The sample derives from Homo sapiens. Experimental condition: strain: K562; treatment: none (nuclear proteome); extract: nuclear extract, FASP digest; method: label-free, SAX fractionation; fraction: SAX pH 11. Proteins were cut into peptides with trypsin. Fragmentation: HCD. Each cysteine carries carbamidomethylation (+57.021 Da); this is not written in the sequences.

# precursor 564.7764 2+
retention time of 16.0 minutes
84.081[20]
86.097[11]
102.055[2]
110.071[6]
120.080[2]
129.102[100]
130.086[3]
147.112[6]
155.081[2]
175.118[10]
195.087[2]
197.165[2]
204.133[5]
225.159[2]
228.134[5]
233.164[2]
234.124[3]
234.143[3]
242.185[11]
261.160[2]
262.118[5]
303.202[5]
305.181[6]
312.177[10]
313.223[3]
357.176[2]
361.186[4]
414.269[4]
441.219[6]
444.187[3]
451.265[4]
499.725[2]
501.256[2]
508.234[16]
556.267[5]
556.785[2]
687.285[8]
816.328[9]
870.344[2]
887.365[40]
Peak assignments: {"175.118": "y1+", "312.177": "y2+", "441.219": "y3+", "687.285": "y5+", "816.328": "y6+", "887.365": "y7+", "444.187": "y7++", "508.234": "y8++", "242.185": "b2+", "313.223": "b3+", "870.344": "y7-NH3+", "499.725": "y8-NH3++", "225.159": "b2-NH3+", "556.267": "p-NH3++", "84.081": "immonium K-NH3", "86.097": "immonium L/I", "102.055": "immonium E", "110.071": "immonium H"}
Proposed sequence: LKAEMDEHR [high]
Modified residues: none
Theoretical neutral mass: 1127.5393 Da
Explained intensity: 49%
Observed mass: 1127.538 Da